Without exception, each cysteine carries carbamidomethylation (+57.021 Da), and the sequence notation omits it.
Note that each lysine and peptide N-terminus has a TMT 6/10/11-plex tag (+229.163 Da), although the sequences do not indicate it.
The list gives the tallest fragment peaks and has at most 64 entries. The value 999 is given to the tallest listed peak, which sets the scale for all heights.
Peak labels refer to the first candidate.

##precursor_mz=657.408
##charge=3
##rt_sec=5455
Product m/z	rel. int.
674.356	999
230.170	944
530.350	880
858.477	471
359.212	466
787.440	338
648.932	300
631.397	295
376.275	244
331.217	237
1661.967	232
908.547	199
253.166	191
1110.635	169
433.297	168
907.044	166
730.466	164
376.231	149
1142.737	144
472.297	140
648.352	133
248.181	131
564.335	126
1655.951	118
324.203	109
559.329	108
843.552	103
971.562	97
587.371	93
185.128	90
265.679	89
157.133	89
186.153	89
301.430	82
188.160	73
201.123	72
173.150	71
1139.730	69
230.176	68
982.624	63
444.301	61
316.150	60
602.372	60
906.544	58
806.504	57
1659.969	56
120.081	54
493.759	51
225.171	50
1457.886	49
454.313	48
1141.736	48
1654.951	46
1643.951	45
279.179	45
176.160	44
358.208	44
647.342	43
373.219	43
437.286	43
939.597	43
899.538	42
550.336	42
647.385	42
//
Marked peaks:
- 376.275: y1
- 433.297: y2
- 530.350: y3
- 265.679: y3^2
- 631.397: y4
- 730.466: y5
- 843.552: y6
- 648.932: y10^2
- 806.504: y13^2
- 359.212: b1
- 472.297: b2
- 559.329: b3
- 674.356: b4
- 787.440: b5
- 858.477: b6
- 971.562: b7
- 564.335: b8^2
- 982.624: y7-NH3
- 1110.635: b8-NH3
- 331.217: a1
- 444.301: a2
- 157.133: int(IA-CO)
- 185.128: int(IA)
- 201.123: int(LS)
- 316.150: int(LSD)
- 454.313: int(IALR)
- 230.170: tag ion
Top candidate: ELSDIALRIVTPGK (firm)
Modified residues: only the fixed ones
Formula: C83[13C]8H158N20[15N]2O25
Calculated mass: 1969.1978 Da
Intensity explained: 69%
Backbone bonds with an ion: 13 of 13
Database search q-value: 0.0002
Protein: Fructose-bisphosphate aldolase C (Aldoc, P05063)
Location: 15-28
Species: Mus musculus
Neutral mass: 1969.202 Da
Order not fixed by the main ion series: none

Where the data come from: The sample was sourced from Mus musculus. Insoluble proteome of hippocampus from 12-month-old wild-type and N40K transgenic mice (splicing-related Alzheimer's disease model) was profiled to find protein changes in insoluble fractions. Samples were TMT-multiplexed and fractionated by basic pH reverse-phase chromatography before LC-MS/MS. Digest: trypsin. The measurements used Q Exactive HF as the mass spectrometer and HCD for fragmentation.